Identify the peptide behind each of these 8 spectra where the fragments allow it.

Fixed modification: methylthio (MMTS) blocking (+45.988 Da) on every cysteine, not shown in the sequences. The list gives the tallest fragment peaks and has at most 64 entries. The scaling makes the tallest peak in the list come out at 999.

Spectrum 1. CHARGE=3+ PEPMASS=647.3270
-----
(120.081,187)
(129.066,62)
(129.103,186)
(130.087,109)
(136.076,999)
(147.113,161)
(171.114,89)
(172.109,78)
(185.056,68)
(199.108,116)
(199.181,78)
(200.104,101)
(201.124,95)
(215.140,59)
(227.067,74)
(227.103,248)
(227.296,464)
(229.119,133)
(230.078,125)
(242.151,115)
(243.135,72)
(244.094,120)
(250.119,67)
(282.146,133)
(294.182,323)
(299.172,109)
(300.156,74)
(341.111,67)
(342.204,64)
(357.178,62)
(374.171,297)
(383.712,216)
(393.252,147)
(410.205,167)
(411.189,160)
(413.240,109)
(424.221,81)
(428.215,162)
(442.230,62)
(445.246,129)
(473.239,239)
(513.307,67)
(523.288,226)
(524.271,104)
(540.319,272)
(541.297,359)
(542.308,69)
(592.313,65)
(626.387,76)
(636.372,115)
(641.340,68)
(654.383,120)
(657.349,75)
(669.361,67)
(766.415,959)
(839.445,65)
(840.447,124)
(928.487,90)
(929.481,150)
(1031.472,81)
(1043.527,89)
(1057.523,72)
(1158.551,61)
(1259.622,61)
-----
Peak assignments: 120.081 immonium F, 129.103 y1-H2O+, 130.087 y1-NH3+, 136.076 immonium Y, 147.113 y1+, 171.114 AV internal, 172.109 a2+, 199.108 PE-CO internal, 200.104 b2+, 201.124 VE-CO internal, 215.140 EL-CO internal, 227.103 PE internal, 229.119 VE internal, 230.078 DN internal, 242.151 LQ internal, 243.135 EL internal, 244.094 QD internal, 282.146 b3-NH3+, 294.182 y2+, 299.172 b3+, 300.156 AVE internal, 342.204 VEL internal, 357.178 LQD internal, 374.171 PEF internal, 383.712 y6++, 393.252 y3+, 410.205 b4-H2O+, 411.189 b4-NH3+, 413.240 AVEL internal, 428.215 b4+, 473.239 PEFV internal, 513.307 a5+, 523.288 b5-H2O+, 524.271 b5-NH3+, 540.319 y4+, 541.297 b5+, 626.387 a6+, 636.372 b6-H2O+, 654.383 b6+, 669.361 y5+, 766.415 y6+, 929.481 y7+, 1043.527 y8+, 1158.551 y9+
Putative peptide: QAVELLQDNYPEFVFK
Probability correct: 90%

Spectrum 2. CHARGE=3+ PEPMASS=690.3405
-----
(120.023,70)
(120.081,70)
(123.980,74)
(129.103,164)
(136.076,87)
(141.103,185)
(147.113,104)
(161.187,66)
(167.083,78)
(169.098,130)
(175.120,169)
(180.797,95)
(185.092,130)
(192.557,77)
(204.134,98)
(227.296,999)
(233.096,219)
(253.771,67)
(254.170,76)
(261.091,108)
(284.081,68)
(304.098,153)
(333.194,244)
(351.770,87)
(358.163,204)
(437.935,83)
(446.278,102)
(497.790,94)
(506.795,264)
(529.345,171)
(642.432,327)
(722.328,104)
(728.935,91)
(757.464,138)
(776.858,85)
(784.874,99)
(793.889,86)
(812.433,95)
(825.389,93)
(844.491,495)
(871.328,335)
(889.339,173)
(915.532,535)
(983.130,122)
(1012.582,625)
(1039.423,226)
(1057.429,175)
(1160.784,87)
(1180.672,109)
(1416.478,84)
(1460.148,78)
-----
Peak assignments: 141.103 PA-CO internal, 169.098 PA internal, 175.120 y1+, 233.096 a2+, 261.091 b2+, 497.790 y9-H2O++, 506.795 y9++, 529.345 y4+, 642.432 y5+, 722.328 b6-H2O+, 757.464 y6+, 844.491 y7+, 871.328 b7-H2O+, 889.339 b7+, 915.532 y8+, 1012.582 y9+, 1039.423 b9-H2O+, 1057.429 b9+, 1180.672 y11+
Putative peptide: EMIQTHCPAPASDIQILR
Probability correct: 99%

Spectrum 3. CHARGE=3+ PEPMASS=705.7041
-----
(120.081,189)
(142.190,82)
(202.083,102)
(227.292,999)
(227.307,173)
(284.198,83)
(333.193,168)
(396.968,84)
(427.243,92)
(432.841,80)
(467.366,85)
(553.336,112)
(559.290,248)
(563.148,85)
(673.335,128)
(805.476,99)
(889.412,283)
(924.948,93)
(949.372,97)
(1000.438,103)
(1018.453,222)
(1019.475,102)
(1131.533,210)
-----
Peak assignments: 284.198 b3+, 333.193 y2+, 553.336 b6-H2O+, 559.290 y4+, 673.335 y5+, 889.412 y7+, 1000.438 y8-H2O+, 1018.453 y8+, 1131.533 y9+
Putative peptide: LGLSSIVNSIIESENPEWK
Probability correct: 90%

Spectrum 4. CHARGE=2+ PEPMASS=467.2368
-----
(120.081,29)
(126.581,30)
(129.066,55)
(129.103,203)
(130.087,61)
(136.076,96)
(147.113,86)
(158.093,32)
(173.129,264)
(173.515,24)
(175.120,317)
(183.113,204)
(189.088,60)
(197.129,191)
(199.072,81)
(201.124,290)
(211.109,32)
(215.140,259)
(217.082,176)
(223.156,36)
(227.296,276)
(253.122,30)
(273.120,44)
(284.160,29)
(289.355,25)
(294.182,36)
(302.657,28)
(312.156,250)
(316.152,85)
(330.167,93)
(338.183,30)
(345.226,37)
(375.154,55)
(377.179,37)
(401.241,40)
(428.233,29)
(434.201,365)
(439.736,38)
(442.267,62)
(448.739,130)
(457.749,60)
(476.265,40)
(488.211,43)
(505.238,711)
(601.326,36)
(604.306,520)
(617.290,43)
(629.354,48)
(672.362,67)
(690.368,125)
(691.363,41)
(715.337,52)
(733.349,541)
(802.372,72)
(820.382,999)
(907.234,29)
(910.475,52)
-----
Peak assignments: 129.066 AG internal, 158.093 y1-NH3+, 173.129 a2+, 175.120 y1+, 183.113 b2-H2O+, 189.088 SE-CO internal, 199.072 SE-H2O internal, 201.124 b2+, 217.082 SE internal, 253.122 y5++, 273.120 y2-NH3+, 302.657 y6++, 312.156 b3-H2O+, 316.152 SEV internal, 330.167 b3+, 377.179 y3+, 434.201 y4+, 488.211 y5-NH3+, 505.238 y5+, 604.306 y6+, 715.337 y7-H2O+, 733.349 y7+, 802.372 y8-H2O+, 820.382 y8+
Putative peptide: ISEVAGSDR
Probability correct: 99%

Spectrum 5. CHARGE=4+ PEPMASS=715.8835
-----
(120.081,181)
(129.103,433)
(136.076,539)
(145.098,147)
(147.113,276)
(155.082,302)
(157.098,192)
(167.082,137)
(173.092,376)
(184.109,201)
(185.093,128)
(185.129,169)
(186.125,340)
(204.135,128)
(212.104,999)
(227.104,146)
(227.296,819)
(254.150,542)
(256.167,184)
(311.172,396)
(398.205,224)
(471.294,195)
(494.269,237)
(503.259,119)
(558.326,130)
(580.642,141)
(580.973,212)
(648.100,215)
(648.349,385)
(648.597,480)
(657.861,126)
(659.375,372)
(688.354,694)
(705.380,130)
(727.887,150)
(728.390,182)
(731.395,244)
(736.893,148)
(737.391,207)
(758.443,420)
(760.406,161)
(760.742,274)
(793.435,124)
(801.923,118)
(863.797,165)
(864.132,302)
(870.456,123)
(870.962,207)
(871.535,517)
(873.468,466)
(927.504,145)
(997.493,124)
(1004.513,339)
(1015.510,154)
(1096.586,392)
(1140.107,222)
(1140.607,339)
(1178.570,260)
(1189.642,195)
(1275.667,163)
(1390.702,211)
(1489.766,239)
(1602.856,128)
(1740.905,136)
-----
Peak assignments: 129.103 y1-H2O+, 145.098 a2+, 147.113 y1+, 155.082 b2-H2O+, 173.092 b2+, 254.150 b3-H2O+, 311.172 VPN internal, 398.205 PNVS internal, 580.642 y16+++, 580.973 y16+++ 13C, 648.100 y24++++, 648.349 y24++++ 13C, 648.597 y24++++ 13C2, 688.354 y6+, 731.395 y20+++, 760.406 y21+++, 760.742 y21+++ 13C, 793.435 b15++, 801.923 y15++, 863.797 y24+++, 864.132 y24+++ 13C, 870.456 y16++, 870.962 y16++ 13C, 873.468 y8+, 1004.513 y9+, 1096.586 y20++, 1140.107 y21++, 1140.607 y21++ 13C, 1189.642 y22++, 1275.667 y12+, 1390.702 y13+, 1489.766 y14+, 1602.856 y15+
Putative peptide: ATVPNVSPELLHLVDSAIMGKPESLDK
Probability correct: 99%

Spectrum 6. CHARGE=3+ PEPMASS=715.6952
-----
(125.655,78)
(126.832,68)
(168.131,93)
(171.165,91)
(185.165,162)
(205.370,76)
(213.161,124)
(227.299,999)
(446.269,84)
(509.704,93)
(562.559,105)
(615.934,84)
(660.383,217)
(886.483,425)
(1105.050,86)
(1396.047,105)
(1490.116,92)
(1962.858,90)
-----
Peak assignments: 185.165 a2+, 213.161 b2+, 660.383 y5+, 886.483 y7+
Putative peptide: IVLESPMPSM(ox)GTPEPLFQR
Probability correct: 30%
Competing matches: IVLESPM(ox)PSMGTPEPLFQR (25%); another sequence or form (45%)
Same sequence; the site is what is uncertain.

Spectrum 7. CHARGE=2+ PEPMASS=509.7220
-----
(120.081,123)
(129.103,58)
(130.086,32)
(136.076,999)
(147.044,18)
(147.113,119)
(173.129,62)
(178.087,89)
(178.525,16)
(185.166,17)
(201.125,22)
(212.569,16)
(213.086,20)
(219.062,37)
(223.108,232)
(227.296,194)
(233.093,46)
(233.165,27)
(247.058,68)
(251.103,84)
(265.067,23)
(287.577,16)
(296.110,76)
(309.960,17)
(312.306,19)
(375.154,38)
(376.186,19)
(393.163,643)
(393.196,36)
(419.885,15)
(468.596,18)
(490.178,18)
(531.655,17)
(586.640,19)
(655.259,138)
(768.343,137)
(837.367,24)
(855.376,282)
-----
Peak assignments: 120.081 immonium F, 129.103 y1-H2O+, 130.086 y1-NH3+, 136.076 immonium Y, 147.113 y1+, 173.129 SL-CO internal, 201.125 SL internal, 213.086 DP internal, 219.062 PC-CO internal, 223.108 a2+, 233.093 b2-H2O+, 247.058 PC internal, 251.103 b2+, 296.110 y2+, 375.154 y3-H2O+, 376.186 LFD internal, 393.163 y3+, 490.178 y4-H2O+, 655.259 y5+, 768.343 y6+, 837.367 y7-H2O+, 855.376 y7+
Putative peptide: YSLFDPCK
Probability correct: 99%

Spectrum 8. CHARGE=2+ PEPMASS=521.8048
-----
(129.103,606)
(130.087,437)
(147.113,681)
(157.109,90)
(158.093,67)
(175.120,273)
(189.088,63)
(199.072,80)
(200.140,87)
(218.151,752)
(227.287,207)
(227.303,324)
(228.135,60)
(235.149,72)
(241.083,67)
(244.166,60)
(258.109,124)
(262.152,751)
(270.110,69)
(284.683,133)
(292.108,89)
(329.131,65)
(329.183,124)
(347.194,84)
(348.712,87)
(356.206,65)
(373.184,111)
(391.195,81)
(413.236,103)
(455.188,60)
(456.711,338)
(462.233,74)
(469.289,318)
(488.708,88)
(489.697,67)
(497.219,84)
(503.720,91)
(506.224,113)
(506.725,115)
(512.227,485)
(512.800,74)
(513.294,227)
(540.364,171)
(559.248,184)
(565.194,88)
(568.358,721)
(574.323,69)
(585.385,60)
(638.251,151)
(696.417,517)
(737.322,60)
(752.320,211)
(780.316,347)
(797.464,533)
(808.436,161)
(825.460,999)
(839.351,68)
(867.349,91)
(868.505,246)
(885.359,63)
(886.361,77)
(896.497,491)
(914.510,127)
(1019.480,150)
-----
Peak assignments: 129.103 y1-H2O+, 130.087 y1-NH3+, 147.113 y1+, 200.140 y2-H2O+, 218.151 y2+, 228.135 VQ internal, 235.149 b4++, 258.109 QE internal, 284.683 b5++, 329.183 y3-H2O+, 347.194 y3+, 348.712 b6++, 356.206 b3+, 413.236 b7++, 469.289 b4+, 512.800 precursor-H2O++, 513.294 precursor-NH3++, 540.364 a5+, 568.358 b5+, 574.323 y5+, 696.417 b6+, 797.464 a7+, 808.436 b7-NH3+, 825.460 b7+, 868.505 a8+, 896.497 b8+
Putative peptide: RQALVQEAK
Probability correct: 99%

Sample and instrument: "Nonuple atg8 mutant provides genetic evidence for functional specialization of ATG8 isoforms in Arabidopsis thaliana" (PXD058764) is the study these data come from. In terms of species, the sample is from Arabidopsis thaliana. Sample details: strain: Col-0; material: seedlings, 7-day-old; extract: streptavidin pull-down of biotinylated proteins, on-bead trypsin digest. Proteins were digested with trypsin. Mass spectrometer Orbitrap Exploris 480, fragmentation HCD.